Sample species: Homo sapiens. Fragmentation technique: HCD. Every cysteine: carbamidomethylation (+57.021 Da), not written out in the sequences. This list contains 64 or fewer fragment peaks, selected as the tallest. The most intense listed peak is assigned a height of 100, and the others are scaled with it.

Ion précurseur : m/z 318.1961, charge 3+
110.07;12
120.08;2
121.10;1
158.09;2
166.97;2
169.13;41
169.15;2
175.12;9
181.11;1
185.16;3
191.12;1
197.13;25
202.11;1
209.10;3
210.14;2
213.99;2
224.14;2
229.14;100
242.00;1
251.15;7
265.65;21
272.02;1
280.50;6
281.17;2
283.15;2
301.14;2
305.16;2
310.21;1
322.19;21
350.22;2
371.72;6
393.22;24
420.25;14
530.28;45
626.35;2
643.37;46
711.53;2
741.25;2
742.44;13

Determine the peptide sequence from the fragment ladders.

A precursor at m/z 318.1961 with charge 3+ means a neutral mass of 951.566 Da.

y series, reading in from the C-terminus, initial value water plus a proton (19.018):
y1 175.12: +156.10 = R
y2 322.19: +147.07 = F
y3 393.22: +71.03 = A
y4 530.28: +137.06 = H
y5 643.37: +113.09 = L/I
y6 742.44: +99.07 = V
Beyond the last y ion, up to the whole peptide (MH+): 210.13 = a gap (could be L/I + P, in either order)

Result: [210.13]VLHAFR, incomplete where a mass is shown. Each L may be isoleucine.

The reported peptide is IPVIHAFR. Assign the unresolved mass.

210.13 = IP (calculated 210.137)
Peptide mass: 951.565 Da (calculated).

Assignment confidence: 0.99
Explained peaks: y(1)+ = 175.12, y(2)+ = 322.19, y(3)+ = 393.22, y(4)+ = 530.28, y(4)++ = 265.65, y(5)+ = 643.37, y(6)+ = 742.44, y(6)++ = 371.72, y(7)++ = 420.25, y(7)+++ = 280.50, b(3)+ = 310.21, y(1)-NH3+ = 158.09, y(2)-NH3+ = 305.16, y(5)-NH3+ = 626.35, internal PV-CO = 169.13, internal HA-CO = 181.11, internal PV = 197.13, internal HA = 209.10, internal IH = 251.15, internal VIH = 350.22, immonium H = 110.07, immonium F = 120.08